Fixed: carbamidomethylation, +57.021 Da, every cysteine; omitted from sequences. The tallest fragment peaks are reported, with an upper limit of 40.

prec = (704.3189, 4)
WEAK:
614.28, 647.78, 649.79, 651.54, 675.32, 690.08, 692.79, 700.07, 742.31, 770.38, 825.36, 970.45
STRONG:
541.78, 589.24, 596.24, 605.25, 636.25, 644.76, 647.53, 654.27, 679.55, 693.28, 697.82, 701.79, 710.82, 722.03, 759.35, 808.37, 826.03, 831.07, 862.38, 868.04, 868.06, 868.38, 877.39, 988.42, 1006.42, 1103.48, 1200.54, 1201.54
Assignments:
877.39: y7
1006.42: y8 +E
1103.48: y9 +P
1200.54: y10 +P
697.82: y12^2+ +PP
825.36: y20^3+
868.04: y21^3+ +Q
679.55: y22^4+ +I
710.82: b11^2+
759.35: b12^2+ +P
988.42: y8-H2O
868.38: y15-NH3^2+
700.07: prec-NH3^4+
1201.54: y10 isotope
Match: VIQWCTHHKDDPPPPEDDENKEK
P(correct): 0.90
Formula: C121H180N34O42S
Calculated mass: 2813.2715 Da
Precursor mass error: -8.9 ppm
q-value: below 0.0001
Organism: Homo sapiens
Measured neutral mass: 2813.246 Da
Residues the ladder does not order: W4-D11, D17-K23

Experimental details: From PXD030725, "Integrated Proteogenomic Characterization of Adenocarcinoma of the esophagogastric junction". Sample: Homo sapiens. Proteomic and phosphoproteomic profiling of esophagogastric junction adenocarcinoma tumors and paired normal adjacent tissues from patients. The design supports tumor versus normal adjacent tissue comparisons and comparison of proteomic subtypes among tumors. Sample conditions: material: esophagogastric junction tissue. Digestion protease: trypsin. The mass spectrometer was autoflex.